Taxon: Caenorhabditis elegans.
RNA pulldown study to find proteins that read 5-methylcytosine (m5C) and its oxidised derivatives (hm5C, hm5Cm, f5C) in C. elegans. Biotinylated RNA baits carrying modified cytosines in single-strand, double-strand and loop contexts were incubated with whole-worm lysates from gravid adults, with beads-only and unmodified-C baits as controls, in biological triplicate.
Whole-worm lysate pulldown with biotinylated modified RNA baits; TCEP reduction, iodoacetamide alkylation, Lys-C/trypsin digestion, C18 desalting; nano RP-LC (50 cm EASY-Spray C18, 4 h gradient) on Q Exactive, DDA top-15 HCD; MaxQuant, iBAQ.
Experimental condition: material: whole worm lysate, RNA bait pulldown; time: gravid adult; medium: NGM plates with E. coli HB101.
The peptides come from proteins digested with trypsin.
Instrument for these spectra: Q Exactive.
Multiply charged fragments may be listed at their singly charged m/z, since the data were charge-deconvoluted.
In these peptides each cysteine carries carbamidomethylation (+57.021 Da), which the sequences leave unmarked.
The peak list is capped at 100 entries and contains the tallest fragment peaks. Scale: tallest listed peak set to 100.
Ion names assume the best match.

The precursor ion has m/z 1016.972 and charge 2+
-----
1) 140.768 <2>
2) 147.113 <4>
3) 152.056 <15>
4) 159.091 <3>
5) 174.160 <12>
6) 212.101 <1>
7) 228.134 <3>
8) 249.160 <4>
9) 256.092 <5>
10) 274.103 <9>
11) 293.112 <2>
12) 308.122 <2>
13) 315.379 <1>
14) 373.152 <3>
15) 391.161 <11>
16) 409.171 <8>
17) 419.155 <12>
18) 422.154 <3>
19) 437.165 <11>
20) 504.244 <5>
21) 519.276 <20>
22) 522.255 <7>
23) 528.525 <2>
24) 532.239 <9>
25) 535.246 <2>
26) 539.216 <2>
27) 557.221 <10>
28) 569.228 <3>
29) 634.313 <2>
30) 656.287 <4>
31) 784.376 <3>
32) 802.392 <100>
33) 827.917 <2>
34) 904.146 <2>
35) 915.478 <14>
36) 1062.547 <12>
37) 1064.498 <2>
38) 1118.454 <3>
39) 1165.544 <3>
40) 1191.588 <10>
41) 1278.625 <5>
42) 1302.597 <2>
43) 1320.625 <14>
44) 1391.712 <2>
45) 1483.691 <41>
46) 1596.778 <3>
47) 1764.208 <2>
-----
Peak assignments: 147.113 (y1); 519.276 (y5); 802.392 (y8); 915.478 (y9); 1062.547 (y10); 1191.588 (y11); 1320.625 (y12); 1483.691 (y13); 1596.778 (y14); 274.103 (b3); 437.165 (b4); 784.376 (y8-H2O); 256.092 (b3-H2O); 419.155 (b4-H2O); 532.239 (b5-H2O); 409.171 (a4); 293.112 (int(YE)); 308.122 (int(GSY)); 422.154 (int(YEE)); 557.221 (int(PADGTD))
Matches:
  EGSYIYEEFIPADGTDVK [99%]
Mods: none
Theoretical neutral mass: 2031.9313 Da
Intensity explained: 73%
Bonds covered: 10 of 17
Protein match: Inositol hexakisphosphate and diphosphoinositol-pentakisphosphate kinase (F46F11.1, P91309)
Residues: 206-223